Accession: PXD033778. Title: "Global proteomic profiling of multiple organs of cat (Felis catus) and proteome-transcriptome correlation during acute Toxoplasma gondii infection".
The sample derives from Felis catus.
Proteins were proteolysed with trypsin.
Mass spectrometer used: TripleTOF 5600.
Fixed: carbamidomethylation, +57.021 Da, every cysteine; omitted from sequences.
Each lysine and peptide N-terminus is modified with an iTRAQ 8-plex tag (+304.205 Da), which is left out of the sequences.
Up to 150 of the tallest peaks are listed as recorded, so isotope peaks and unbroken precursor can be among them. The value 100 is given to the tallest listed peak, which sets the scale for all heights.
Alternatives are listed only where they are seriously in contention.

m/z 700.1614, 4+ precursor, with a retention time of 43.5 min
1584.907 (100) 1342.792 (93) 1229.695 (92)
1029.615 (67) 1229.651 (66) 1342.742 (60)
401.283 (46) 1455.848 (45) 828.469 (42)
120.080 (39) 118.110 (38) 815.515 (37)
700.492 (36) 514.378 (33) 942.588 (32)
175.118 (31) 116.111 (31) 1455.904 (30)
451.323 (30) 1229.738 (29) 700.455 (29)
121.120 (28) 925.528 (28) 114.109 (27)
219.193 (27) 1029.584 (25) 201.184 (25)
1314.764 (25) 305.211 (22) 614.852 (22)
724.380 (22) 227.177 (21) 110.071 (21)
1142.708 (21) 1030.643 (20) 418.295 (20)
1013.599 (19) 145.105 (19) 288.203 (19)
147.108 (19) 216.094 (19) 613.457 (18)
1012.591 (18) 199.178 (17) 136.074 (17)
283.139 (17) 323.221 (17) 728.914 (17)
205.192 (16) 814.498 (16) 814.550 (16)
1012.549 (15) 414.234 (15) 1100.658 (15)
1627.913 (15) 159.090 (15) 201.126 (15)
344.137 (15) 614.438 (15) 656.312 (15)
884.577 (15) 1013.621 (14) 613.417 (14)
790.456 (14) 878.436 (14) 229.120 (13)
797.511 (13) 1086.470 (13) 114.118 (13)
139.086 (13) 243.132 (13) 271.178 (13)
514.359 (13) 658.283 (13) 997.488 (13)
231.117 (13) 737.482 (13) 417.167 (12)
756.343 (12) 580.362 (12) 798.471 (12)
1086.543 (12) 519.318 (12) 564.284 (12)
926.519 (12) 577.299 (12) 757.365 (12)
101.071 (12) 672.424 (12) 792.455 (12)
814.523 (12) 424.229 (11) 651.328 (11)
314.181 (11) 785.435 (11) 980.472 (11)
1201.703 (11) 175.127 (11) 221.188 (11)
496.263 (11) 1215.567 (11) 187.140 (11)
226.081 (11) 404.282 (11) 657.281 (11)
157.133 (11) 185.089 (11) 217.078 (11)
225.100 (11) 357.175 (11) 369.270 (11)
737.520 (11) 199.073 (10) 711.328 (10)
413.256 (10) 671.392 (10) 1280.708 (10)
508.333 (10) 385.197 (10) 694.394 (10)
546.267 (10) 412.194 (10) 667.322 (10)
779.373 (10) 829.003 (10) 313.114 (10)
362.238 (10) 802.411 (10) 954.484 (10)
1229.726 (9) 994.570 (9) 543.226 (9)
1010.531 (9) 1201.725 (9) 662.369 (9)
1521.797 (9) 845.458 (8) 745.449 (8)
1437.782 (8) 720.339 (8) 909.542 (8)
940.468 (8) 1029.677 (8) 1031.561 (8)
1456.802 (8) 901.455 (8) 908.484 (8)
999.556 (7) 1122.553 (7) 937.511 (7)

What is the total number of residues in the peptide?
Residue count: 19.

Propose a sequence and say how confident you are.
KFESEILEAISQNSVIIIR - near certain, 99%

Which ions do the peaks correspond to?
101.07 [imm Q], 114.11 [reporter], 114.12 [reporter], 116.11 [reporter], 118.11 [reporter], 121.12 [reporter], 175.12 [y1], 271.18 [y2-NH3], 288.20 [y2], 305.21 [tag ion], 401.28 [y3], 414.23 [NSVI internal], 514.38 [y4], 737.52 [b1], 814.52 [y7], 828.47 [b9^2], 884.58 [b2], 925.53 [y8-NH3], 942.59 [y8], 1012.59 [y9-NH3], 1013.60 [y9-NH3 M+1], 1013.62 [b3], 1029.62 [y9], 1100.66 [b4], 1142.71 [y10], 1201.70 [a5], 1229.70 [b5], 1342.79 [b6], 1455.85 [b7], 1584.91 [b8]